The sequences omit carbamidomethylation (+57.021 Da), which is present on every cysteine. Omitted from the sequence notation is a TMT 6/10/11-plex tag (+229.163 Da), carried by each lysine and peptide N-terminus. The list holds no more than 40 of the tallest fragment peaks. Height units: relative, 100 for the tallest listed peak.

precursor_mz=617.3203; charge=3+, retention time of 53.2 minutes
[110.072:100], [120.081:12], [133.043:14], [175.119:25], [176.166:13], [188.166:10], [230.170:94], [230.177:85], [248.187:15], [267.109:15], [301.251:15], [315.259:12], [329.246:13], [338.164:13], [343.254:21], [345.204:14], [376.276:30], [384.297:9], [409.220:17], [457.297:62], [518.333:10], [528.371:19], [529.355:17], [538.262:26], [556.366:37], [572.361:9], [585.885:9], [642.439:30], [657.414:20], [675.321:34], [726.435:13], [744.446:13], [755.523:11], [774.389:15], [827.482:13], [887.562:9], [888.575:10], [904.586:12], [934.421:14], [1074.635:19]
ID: INVTSTACVHEFSR [firm]
Formula: C76[13C]4H129N22[15N]O25S; Calculated monoisotopic mass: 1848.9355 Da; Matched intensity: 63%; Backbone bonds with an ion: 11 of 13; From protein: RAB11-binding protein RELCH (RELCH, Q9P260); Order taken from the database: T6-A7, F12-S13
Marked peaks: imm(H) (110.072), imm(F) (120.081), imm(C(cam)) (133.043), y1+ (175.119), cleaved tag (230.170), internal HE (267.109), a1+ (315.259), y5++ (338.164), b1+ (343.254), y3+ (409.220), b2+ (457.297), a3+ (528.371), y4+ (538.262), b3+ (556.366), b4+ (657.414), y5+ (675.321), b5-H2O+ (726.435), b5+ (744.446), y6+ (774.389), b6-H2O+ (827.482), y7+ (934.421)

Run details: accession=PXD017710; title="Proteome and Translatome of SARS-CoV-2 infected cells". The biological material was derived from Homo sapiens. Sample conditions: run type: fraction series; material: cells; fraction: 7. Peptides were generated by digestion with trypsin. The instrument was Q Exactive HF, and the fragmentation method was HCD.